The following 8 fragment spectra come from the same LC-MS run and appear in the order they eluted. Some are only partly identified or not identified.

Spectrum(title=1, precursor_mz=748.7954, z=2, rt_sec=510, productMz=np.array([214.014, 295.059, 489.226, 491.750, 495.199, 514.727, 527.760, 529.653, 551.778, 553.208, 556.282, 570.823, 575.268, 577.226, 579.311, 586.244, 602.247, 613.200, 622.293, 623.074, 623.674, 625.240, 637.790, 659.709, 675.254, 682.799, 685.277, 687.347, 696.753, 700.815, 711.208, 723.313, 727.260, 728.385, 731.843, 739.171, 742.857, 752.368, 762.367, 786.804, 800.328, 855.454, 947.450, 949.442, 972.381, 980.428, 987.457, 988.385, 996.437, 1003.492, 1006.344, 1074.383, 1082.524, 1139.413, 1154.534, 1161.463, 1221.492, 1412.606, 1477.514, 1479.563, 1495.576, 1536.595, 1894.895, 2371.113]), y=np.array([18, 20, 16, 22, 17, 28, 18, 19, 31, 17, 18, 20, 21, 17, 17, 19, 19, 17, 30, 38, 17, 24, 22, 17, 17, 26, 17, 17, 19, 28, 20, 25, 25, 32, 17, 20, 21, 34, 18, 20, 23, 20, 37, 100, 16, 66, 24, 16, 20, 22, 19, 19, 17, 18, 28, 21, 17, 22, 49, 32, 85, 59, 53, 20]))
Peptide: no peptide assigned

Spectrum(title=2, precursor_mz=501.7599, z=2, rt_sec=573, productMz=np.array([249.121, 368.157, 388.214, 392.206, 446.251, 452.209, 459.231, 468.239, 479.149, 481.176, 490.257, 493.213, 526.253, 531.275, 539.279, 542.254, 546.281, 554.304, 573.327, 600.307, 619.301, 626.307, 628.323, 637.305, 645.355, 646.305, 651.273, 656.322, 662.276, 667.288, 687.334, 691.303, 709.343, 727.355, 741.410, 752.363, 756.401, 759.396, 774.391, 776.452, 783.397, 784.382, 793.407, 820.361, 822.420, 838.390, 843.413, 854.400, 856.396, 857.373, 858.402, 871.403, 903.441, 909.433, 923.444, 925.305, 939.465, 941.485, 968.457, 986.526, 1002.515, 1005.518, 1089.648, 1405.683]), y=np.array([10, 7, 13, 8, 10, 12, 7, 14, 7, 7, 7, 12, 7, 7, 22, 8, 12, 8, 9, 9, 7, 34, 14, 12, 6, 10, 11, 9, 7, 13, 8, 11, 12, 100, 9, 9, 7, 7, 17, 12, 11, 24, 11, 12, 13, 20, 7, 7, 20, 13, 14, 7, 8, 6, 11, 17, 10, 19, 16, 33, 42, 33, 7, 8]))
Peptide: none found

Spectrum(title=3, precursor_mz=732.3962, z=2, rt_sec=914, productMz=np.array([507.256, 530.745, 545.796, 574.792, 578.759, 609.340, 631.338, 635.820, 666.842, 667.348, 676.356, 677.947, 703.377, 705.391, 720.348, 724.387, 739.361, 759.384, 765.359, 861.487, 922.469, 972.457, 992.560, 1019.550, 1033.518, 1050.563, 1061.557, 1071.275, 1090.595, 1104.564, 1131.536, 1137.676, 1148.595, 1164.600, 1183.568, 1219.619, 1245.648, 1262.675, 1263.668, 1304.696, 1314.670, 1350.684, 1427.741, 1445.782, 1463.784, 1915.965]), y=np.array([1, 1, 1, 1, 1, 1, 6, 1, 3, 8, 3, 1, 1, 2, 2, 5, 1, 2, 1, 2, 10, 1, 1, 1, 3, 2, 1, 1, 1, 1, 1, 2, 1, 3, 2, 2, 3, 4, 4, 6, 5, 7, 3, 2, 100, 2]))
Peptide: ISVNKYRGTAGNAL - 99%
Share of listed intensity explained: 75%
From protein: Fibrinogen beta chain (FGB, P02675)
Position in protein: 370-383
Marked peaks: precursor = 1463.78, y9 = 922.47, y13-17(2+) = 667.35, y13 = 1350.68, b12(2+) = 631.34, b13-18 = 1314.67, y12 = 1263.67, y12-18 = 1245.65, y11 = 1164.60, b13(2+) = 666.84, y10-17 = 1033.52, y10 = 1050.56, b7 = 861.49, y8 = 759.38, b6 = 705.39, b9 = 1019.55, b10(2+) = 545.80, b10 = 1090.60

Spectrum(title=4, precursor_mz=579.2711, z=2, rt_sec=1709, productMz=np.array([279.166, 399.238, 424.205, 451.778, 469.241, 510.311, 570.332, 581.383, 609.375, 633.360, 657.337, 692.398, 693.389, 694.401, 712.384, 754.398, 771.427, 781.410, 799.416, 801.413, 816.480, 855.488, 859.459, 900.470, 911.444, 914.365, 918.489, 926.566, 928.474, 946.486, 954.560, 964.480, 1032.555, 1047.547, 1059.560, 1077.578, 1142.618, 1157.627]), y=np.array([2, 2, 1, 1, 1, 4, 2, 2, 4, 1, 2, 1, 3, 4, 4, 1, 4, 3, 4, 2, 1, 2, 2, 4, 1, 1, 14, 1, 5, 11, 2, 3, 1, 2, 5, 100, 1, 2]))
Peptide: unknown

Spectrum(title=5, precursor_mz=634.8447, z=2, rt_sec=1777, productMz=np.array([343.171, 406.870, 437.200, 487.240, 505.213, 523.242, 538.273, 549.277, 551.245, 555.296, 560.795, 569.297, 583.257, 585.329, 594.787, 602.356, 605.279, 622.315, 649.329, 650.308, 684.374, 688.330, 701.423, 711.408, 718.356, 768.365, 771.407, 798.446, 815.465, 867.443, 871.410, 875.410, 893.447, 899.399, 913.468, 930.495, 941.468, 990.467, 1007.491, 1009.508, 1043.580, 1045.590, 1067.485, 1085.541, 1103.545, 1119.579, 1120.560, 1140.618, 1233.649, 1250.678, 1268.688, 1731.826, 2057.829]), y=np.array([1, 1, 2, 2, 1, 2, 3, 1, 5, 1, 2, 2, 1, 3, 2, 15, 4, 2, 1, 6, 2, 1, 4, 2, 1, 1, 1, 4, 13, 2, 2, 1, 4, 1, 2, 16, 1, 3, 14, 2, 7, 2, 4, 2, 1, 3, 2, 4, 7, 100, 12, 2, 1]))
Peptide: QPIDNVSRNLL - 99%
Share of listed intensity explained: 43%
From protein: Integrator complex subunit 1 (INTS1, Q8N201)
Position in protein: 341-351
Marked peaks: y8 = 930.50, y5 = 602.36, b9-17 = 1007.49, y7 = 815.47, precursor = 1268.69, y9 = 1043.58, b6-17 = 650.31, b5-17 = 551.25, y10 = 1140.62, y6 = 701.42, b8-17 = 893.45, y7-17 = 798.45, y5-17 = 585.33, b10-18 = 1119.58, b10-17 = 1120.56, b10(2+) = 569.30, b4-17 = 437.20, y8-17 = 913.47, b6-18 = 649.33

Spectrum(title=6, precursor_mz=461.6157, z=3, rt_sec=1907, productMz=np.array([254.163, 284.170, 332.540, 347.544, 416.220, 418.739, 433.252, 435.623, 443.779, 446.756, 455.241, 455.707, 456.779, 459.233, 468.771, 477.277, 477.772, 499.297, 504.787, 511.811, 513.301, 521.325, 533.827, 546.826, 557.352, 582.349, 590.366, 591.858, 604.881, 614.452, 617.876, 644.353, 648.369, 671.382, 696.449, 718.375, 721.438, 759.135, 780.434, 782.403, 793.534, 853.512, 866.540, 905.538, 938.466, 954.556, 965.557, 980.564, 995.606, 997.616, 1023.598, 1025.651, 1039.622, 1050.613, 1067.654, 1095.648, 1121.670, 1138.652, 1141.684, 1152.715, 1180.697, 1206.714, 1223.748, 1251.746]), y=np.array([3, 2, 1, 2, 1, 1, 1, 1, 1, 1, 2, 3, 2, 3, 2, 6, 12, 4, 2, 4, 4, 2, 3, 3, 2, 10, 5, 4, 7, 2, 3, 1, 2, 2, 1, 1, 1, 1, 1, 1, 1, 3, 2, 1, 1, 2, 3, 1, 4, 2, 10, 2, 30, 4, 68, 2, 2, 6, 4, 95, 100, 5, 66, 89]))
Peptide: RPKTVRDTLLAL - 25%
Marked peaks: b10 = 1180.70, a10 = 1152.72, b11 = 1251.75, b9 = 1067.65, a11 = 1223.75, b8(2+) = 477.77, b5 = 582.35, y11-18(2+) = 604.88, b9-17 = 1050.61, b11-17(2+) = 617.88, b2 = 254.16, b7 = 853.51, b8 = 954.56, b8-18(2+) = 468.77, b6-17 = 721.44, b7-17(2+) = 418.74

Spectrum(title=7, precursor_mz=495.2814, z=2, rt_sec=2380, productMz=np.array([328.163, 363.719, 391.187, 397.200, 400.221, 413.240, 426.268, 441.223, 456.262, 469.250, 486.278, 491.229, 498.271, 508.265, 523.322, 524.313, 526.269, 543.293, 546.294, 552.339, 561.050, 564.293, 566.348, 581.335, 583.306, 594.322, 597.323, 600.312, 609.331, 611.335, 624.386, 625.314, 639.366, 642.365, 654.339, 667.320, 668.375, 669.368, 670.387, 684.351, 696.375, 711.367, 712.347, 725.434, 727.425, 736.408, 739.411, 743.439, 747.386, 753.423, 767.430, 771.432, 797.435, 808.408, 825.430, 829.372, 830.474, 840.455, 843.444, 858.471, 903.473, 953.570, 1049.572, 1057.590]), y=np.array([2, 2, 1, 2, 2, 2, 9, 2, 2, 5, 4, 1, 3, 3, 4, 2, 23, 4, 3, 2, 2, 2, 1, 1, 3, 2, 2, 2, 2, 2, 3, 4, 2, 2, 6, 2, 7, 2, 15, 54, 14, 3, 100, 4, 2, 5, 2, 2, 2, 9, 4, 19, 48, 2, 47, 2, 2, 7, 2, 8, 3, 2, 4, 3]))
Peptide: KPSLPFTSL - 95%
Share of listed intensity explained: 18%
From protein: Cytokine receptor common subunit gamma (IL2RG, P31785)
Position in protein: 3-11
Marked peaks: b7 = 771.43, b6 = 670.39, b7-18 = 753.42, b4 = 426.27, b8 = 858.47, b8-18 = 840.46, precursor-18(2+) = 486.28, b5 = 523.32, y5-18 = 546.29, y8-18 = 843.44, y5 = 564.29, a7 = 743.44, a8 = 830.47
Another precursor seems to contribute: SPRGAGWLF (2+, m/z 495.76): b5 = 469.25, b6 = 526.27, b7 = 712.35, b8 = 825.43, y8 = 903.47

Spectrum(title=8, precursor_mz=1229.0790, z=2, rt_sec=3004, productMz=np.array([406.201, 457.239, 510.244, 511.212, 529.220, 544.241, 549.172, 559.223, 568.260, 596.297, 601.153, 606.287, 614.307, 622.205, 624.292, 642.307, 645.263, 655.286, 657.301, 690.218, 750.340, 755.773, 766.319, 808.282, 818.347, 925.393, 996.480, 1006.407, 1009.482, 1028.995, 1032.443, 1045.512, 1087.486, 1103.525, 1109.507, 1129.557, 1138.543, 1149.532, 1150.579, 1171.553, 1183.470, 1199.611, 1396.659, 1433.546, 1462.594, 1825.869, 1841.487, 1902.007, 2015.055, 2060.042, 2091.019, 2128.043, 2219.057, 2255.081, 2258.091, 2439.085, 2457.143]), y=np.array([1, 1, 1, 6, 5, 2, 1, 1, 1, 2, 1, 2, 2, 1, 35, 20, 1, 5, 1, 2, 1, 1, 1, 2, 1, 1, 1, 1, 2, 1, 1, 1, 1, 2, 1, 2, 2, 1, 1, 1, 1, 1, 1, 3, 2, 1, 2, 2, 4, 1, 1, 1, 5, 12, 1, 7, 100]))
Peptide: DSPQTIPTYTDALHVYSTVEGY - 90%
Share of listed intensity explained: 76%
From protein: Caspase-14 (CASP14, P31944)
Position in protein: 154-175
Marked peaks: precursor = 2457.14, b6-18 = 624.29, b6 = 642.31, y20 = 2255.08, b5-18 = 511.21, b5 = 529.22, y6 = 655.29, b20 = 2219.06, b21-18(2+) = 1129.56, b21(2+) = 1138.54, a6 = 614.31, y10-18 = 1149.53, b10-17 = 1087.49, y21(2+) = 1171.55, y7 = 818.35, y5 = 568.26, b19(2+) = 1045.51, b21-18 = 2258.09

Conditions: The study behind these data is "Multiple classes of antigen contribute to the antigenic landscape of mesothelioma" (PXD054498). The sample analysed here came from Homo sapiens. The study maps the HLA class I immunopeptidome of mesothelioma to find candidate vaccine antigens such as cancer-testis antigens, endogenous retrovirus peptides and modified peptides. This deposit holds four pleural effusion cell samples, one per patient with epithelioid mesothelioma, each analysed once; there is no control group. Pleural effusion cells lysed; HLA class I complexes immunoprecipitated with W6/32 on Protein A resin, eluted with 10% acetic acid, filtered through a 5 kDa cutoff; Evosep One Whisper 20 SPD, timsTOF Pro 2 DDA with iRT peptides. Recorded for this sample: material: pleural effusion cells; clinical group: epithelioid malignant pleural mesothelioma; extract: HLA class I peptides (W6/32 immunoprecipitation). Prep note: protease digestion skipped. Measurements were performed with Bruker Daltonics timsTOF series as the instrument.